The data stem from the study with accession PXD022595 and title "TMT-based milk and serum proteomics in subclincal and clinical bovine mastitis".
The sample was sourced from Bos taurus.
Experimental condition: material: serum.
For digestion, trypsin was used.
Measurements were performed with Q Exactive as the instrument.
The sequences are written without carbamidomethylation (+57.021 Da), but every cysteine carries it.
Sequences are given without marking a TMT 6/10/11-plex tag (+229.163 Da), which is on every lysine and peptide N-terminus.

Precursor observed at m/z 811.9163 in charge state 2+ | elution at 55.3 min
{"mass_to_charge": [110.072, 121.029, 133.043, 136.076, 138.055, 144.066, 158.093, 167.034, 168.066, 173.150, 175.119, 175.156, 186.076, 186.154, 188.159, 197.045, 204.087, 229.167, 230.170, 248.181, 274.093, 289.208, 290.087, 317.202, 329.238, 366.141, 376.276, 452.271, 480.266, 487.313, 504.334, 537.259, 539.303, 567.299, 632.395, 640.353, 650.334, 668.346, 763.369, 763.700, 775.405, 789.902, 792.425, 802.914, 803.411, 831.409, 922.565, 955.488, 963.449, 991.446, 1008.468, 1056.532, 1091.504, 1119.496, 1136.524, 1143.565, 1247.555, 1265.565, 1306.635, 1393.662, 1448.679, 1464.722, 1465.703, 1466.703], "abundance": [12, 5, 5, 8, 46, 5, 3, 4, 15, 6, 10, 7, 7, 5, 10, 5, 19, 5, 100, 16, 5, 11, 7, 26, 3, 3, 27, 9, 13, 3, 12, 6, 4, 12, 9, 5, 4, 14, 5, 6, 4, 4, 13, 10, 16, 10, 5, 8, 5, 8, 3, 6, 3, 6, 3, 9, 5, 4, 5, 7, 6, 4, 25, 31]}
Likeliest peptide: SYSTYCQQK
Match probability: 0.99
Elemental formula: C65[13C]8H113N15[15N]2O22S
Mass error: +0.3 ppm
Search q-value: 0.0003
Species: Bos taurus
Stretches of unproven order: none
Peak labels: y1 = 376.276, y2 = 504.334, y3 = 632.395, y4 = 792.425, y5 = 955.488, y6 = 1056.532, y7 = 1143.565, y8 = 1306.635, b1 = 317.202, b2 = 480.266, b3 = 567.299, b4 = 668.346, b5 = 831.409, b6 = 991.446, b7 = 1119.496, b8 = 1247.555, y2-NH3 = 487.313, y4-NH3 = 775.405, b4-H2O = 650.334, a1 = 289.208, a2 = 452.271, a3 = 539.303, a4 = 640.353, a6 = 963.449, a7 = 1091.504, parent-H2O++ = 802.914, parent-NH3++ = 803.411, immonium C(cam) = 133.043, immonium Y = 136.076, cleaved tag = 230.170